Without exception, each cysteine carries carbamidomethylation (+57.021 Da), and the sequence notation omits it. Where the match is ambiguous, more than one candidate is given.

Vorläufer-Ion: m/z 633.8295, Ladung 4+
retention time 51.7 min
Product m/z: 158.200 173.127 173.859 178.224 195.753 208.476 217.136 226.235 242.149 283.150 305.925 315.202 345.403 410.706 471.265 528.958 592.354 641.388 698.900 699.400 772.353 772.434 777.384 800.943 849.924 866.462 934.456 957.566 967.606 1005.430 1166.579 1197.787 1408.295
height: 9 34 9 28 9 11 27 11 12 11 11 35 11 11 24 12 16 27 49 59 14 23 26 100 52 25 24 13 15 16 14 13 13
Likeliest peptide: MLAGLGEEMGFDVNTPWKKLPAK
P(correct): 90%
Mods: none
Calculated mass: 2531.2916 Da
Mass error: -1.1 ppm
Bonds covered: 7 of 22
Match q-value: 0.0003
Source protein: UvrABC system protein A (uvrA, A0QYW4)
Residues: 327-349
Taxon: Mycolicibacterium smegmatis
Precursor neutral mass: 2531.289 Da
Fragment annotation: 315.202 y(3); 967.606 y(8); 641.388 y(11)++; 698.900 y(12)++; 772.434 y(13)++; 800.943 y(14)++; 866.462 y(15)++; 217.136 a(2); 242.149 int. LAG; 699.400 y(12)++ isotope

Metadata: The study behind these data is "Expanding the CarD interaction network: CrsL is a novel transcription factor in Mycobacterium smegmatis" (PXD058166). Sample source (organism): Mycolicibacterium smegmatis. Sample details: material: cells; genotype: ApeB-FLAG; treatment: anhydrotetracycline induction; dose: 10 ng/mL anhydrotetracycline; time: exponential phase (6 h); medium: Middlebrook 7H9 with 0.2% glycerol and 0.05% Tween 80; extract: anti-FLAG immunoprecipitation eluate. For digestion, trypsin was used. The fragmentation method was HCD, and the measurements were made on Orbitrap Fusion Lumos.